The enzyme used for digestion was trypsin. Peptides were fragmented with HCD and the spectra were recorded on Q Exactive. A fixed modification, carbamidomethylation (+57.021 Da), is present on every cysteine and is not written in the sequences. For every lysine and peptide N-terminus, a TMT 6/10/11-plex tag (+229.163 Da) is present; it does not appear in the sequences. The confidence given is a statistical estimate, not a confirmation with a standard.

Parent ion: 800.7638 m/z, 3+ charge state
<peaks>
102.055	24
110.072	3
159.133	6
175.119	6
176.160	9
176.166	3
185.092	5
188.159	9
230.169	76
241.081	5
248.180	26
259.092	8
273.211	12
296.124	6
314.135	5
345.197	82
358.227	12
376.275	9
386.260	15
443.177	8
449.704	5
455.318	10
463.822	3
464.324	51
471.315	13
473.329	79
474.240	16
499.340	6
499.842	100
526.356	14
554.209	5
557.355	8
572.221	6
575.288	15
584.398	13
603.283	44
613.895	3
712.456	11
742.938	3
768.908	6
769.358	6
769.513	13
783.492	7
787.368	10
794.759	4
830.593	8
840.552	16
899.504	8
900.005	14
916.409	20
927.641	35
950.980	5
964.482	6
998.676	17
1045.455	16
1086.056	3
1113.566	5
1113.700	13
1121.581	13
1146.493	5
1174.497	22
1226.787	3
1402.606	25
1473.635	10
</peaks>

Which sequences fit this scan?
1) N[Deamidated]EEPSEEEIDAPKPK: confident, 99%

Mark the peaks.
102.055 Imm-E | 185.092 PS internal | 230.169 whole tag | 241.081 EE-H2O internal | 259.092 EE internal | 296.124 EPS-H2O internal | 314.135 EPS internal | 345.197 b1+ | 376.275 y1+ | 443.177 EEPS internal | 455.318 y2-H2O+ | 464.324 y4++ | 473.329 y2+ | 474.240 b2+ | 499.842 y5++ | 526.356 APK internal | 557.355 y6++ | 572.221 PSEEE internal | 575.288 a3+ | 603.283 b3+ | 613.895 y7++ | 742.938 y9++ | 769.358 b5-H2O+ | 787.368 b5+ | 794.759 precursor-H2O+++ | 830.593 y3+ | 899.504 y12++ | 900.005 y12++ M+1 | 916.409 b6+ | 927.641 y4+ | 964.482 b13++ | 998.676 y5+ | 1045.455 b7+ | 1113.700 y6+ | 1146.493 a8+ | 1174.497 b8+ | 1226.787 y7+ | 1402.606 b10+ | 1473.635 b11+

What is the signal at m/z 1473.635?
What appears at m/z 1473.635 is b11+, namely the first 11 residues (NEEPSEEEIDA), charge 1+.